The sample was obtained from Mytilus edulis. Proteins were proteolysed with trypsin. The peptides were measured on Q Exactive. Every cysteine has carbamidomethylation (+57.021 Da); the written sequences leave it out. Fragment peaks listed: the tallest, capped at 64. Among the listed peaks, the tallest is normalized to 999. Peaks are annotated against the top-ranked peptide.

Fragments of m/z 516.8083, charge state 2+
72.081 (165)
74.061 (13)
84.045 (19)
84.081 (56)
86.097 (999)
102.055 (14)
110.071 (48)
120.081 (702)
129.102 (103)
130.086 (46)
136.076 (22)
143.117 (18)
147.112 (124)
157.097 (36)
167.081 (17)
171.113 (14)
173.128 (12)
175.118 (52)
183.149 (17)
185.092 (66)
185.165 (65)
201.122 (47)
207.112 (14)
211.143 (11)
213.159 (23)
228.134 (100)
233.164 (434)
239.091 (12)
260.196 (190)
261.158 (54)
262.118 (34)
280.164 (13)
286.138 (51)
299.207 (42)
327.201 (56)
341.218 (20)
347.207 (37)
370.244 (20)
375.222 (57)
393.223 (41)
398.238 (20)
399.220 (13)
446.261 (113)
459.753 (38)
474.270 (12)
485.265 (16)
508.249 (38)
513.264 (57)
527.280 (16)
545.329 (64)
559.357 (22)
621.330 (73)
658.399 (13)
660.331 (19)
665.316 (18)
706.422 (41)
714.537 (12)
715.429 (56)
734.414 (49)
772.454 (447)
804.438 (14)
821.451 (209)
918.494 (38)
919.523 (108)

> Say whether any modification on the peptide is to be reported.
No.

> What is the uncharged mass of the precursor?
1031.602 Da = 2 × (m/z − 1.00728).

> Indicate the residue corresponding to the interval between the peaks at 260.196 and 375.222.
gap=115.026; residue=aspartate (D); residue mass=115.027

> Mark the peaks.
y1 +K at 147.112, y2 +I at 260.196, y3 +D at 375.222, y4 +A at 446.261, y5 +V at 545.329, y7 +GL at 715.429, y8 +G at 772.454, y9 +F at 919.523, b2 +LF at 261.158, b7 at 658.399, y1-H2O at 129.102, y1-NH3 at 130.086, a2 at 233.164, int(GL-CO) at 143.117, int(GL) at 171.113, int(LV-CO) at 185.165, int(LV) at 213.159, int(GGL) at 228.134, int(FGG) at 262.118, int(VAD) at 286.138, int(GGLV) at 327.201, int(GLVA) at 341.218, int(LVAD) at 399.220, immonium V at 72.081, immonium K-NH3 at 84.081, immonium L/I at 86.097, immonium F at 120.081

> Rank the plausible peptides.
LFGGLVADIK
Posterior probability: 99%

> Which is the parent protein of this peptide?
Anion exchange protein (MEDL_56177, A0A8S3UE37), residues 446 to 455.

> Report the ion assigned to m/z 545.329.
The annotation at m/z 545.329 is y5, which stands for the last 5 residues (VADIK), charge 1+.

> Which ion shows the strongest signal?
The peak at m/z 86.097 comes from immonium L/I, that is, the immonium ion of leucine or isoleucine.

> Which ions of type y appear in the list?
y1, y2, y3, y4, y5, y7, y8 and y9.